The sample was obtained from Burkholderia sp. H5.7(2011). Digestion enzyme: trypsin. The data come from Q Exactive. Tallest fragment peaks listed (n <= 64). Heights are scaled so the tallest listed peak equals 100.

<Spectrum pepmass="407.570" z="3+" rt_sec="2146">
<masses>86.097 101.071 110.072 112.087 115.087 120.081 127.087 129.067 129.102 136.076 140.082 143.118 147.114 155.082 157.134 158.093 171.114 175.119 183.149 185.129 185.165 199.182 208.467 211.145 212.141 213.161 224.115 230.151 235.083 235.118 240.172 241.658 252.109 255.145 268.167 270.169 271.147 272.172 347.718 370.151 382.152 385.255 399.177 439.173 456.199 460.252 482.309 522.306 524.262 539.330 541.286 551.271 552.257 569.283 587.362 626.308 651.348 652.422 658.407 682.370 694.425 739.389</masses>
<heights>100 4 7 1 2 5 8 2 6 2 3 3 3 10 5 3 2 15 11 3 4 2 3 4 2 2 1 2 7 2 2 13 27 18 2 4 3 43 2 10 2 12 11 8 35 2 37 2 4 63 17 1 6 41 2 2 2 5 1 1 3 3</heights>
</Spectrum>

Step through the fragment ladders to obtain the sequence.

The uncharged mass of the precursor at m/z 407.570 (3+) is 1219.688 Da.

With water plus a proton (19.018) as the starting point, the y ladder from the C-terminus reads:
y1 175.119: +156.101 = R
y2 272.172: +97.053 = P
y3 385.255: +113.083 = L/I
y4 482.309: +97.054 = P
y5 539.330: +57.021 = G
Subtracting the last y ion from MH+: 681.37 = an unassigned stretch

b ions read from the N-terminal end; the starting point is a proton (1.007):
b2 252.109: +251.102 = maybe H + N; order not shown
b3 399.177: +147.068 = F
b4 456.199: +57.022 = G
b5 569.283: +113.084 = L/I
b6 682.370: +113.087 = L/I
b7 739.389: +57.019 = G

Result: <251.102>FGLLGPLPR, incomplete where a mass is shown. L = Leu or Ile.

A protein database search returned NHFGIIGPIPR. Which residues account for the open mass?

251.102: NH, 251.102 by calculation
Calculated mass 1219.683 Da; observed 1219.688 Da.

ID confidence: 99%
Peak labels: 175.119 [y1] | 272.172 [y2] | 385.255 [y3] | 482.309 [y4] | 241.658 [y4 2+] | 539.330 [y5] | 270.169 [y5 2+] | 252.109 [b2] | 399.177 [b3] | 456.199 [b4] | 569.283 [b5] | 682.370 [b6] | 739.389 [b7] | 158.093 [y1-NH3] | 255.145 [y2-NH3] | 522.306 [y5-NH3] | 235.083 [b2-NH3] | 382.152 [b3-NH3] | 439.173 [b4-NH3] | 551.271 [b5-H2O] | 552.257 [b5-NH3] | 224.115 [a2] | 541.286 [a5] | 127.087 [int(GP-CO)] | 143.118 [int(GI-CO)] | 155.082 [int(GP)] | 171.114 [int(GI)] | 183.149 [int(PI-CO)] | 211.145 [int(PI)] | 268.167 [int(IGP)] | 86.097 [immonium L/I] | 110.072 [immonium H] | 112.087 [immonium R-NH3] | 120.081 [immonium F]